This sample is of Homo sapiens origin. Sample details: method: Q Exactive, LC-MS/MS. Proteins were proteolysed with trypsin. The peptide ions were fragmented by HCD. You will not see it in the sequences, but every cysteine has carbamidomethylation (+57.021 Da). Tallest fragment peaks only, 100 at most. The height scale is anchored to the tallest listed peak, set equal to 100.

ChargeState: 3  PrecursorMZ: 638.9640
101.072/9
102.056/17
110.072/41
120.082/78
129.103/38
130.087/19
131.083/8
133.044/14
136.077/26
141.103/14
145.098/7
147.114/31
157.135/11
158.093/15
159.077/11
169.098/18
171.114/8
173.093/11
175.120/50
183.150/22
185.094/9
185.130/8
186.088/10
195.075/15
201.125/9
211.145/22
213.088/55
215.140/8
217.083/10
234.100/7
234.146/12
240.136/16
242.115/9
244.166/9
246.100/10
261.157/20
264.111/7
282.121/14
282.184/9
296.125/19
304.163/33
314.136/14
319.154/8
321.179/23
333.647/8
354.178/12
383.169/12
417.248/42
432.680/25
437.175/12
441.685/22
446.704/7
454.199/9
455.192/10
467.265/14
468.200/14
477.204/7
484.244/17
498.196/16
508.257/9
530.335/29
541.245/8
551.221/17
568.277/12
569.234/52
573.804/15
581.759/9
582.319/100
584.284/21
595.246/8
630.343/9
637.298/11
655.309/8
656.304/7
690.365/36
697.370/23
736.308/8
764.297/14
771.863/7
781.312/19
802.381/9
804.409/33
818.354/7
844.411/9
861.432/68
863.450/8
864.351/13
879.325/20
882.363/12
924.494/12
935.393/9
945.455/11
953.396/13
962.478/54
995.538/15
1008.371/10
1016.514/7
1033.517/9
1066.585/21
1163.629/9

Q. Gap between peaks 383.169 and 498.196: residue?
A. The spacing of 115.027 matches aspartate (D), whose residue mass is 115.027.

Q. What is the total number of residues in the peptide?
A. It contains 18 residues.

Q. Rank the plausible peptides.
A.
* GSHTDAPDTATGNCLLQ(+0.98)R 99%

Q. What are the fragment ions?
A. 110.072 is imm(H), 133.044 is imm(C(cam)), 158.093 is y1-NH3, 175.120 is y1, 264.111 is b3-H2O, 282.121 is b3, 296.125 is internal PDT-H2O, 304.163 is y2, 314.136 is internal PDT, 333.647 is b7(2+), 383.169 is b4, 417.248 is y3, 432.680 is b9-H2O(2+), 441.685 is b9(2+), 468.200 is b10-H2O(2+), 477.204 is b10(2+), 498.196 is b5, 508.257 is y9-H2O(2+), 530.335 is y4, 551.221 is b6-H2O, 569.234 is b6, 690.365 is y5, 781.312 is b8, 804.409 is y6, 844.411 is y7-NH3, 861.432 is y7, 864.351 is b9-H2O, 882.363 is b9, 935.393 is b10-H2O, 945.455 is y8-NH3, 953.396 is b10, 962.478 is y8, 1033.517 is y9

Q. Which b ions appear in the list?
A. b3, b4, b5, b6, b7, b8, b9 and b10.

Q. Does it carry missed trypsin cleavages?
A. None present.

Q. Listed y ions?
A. y1, y2, y3, y4, y5, y6, y7, y8 and y9.

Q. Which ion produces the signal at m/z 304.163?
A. The signal at m/z 304.163 is annotated y2: the last 2 residues (QR), charge 1+.